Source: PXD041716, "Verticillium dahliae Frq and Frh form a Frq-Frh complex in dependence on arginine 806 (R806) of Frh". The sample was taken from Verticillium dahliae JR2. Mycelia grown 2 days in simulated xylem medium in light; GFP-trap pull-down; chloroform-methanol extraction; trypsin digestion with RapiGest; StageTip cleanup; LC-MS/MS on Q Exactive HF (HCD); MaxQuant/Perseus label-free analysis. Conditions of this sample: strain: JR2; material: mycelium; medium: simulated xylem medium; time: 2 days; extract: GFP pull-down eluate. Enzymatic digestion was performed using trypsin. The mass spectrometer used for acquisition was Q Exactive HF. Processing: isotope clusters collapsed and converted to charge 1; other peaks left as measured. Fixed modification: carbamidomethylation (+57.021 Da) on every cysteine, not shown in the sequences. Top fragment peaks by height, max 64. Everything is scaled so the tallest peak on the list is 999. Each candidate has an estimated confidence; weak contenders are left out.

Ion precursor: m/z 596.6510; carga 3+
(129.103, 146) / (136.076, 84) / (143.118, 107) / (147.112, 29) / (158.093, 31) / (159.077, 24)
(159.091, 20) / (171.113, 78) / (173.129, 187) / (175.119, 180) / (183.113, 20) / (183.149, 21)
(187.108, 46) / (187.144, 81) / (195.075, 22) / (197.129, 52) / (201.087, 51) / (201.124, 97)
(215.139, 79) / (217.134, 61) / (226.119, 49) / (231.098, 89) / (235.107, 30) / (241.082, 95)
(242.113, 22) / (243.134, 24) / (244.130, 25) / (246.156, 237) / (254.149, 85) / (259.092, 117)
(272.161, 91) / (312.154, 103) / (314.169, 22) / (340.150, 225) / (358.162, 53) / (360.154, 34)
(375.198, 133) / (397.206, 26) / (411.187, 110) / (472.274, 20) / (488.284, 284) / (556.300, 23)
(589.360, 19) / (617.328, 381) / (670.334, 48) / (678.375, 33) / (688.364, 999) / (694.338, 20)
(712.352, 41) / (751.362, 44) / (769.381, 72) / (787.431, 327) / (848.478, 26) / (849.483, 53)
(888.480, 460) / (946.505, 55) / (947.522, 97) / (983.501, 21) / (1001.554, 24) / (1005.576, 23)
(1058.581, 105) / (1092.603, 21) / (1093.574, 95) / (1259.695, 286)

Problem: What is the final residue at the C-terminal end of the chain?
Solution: Arginine (R)

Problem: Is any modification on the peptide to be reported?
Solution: No modifications to list.

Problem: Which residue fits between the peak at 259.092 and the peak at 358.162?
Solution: Difference 99.070, in line with valine (V) (residue mass 99.068).

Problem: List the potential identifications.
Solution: {"EEVASTLGITVAELEAR": 0.99}

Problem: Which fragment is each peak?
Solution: {"VA-CO internal": 143.118, "y1-NH3+": 158.093, "AS internal": 159.077, "VA internal": 171.113, "TV-CO internal": 173.129, "y1+": 175.119, "TV-H2O internal": 183.113, "TL-CO internal": 187.144, "TL-H2O internal": 197.129, "AE internal": 201.087, "TV internal": 201.124, "TL internal": 215.139, "a2+": 231.098, "b2-H2O+": 241.082, "EL internal": 243.134, "y2+": 246.156, "TLG-H2O internal": 254.149, "b2+": 259.092, "TLG internal": 272.161, "AEL internal": 314.169, "b3-H2O+": 340.150, "b3+": 358.162, "y3+": 375.198, "b4-H2O+": 411.187, "y4+": 488.284, "y5+": 617.328, "y6+": 688.364, "b7-H2O+": 712.352, "b8-H2O+": 769.381, "y7+": 787.431, "y8+": 888.480, "b10-H2O+": 983.501, "y9+": 1001.554, "y10+": 1058.581}

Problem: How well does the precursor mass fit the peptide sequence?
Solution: Theory gives m/z 596.6510; the error is then 0.0 ppm.

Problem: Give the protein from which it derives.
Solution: Galactokinase (BJF96_g7700, A0AA44WGI7), residues 359 to 375 (shared; other genes: 1).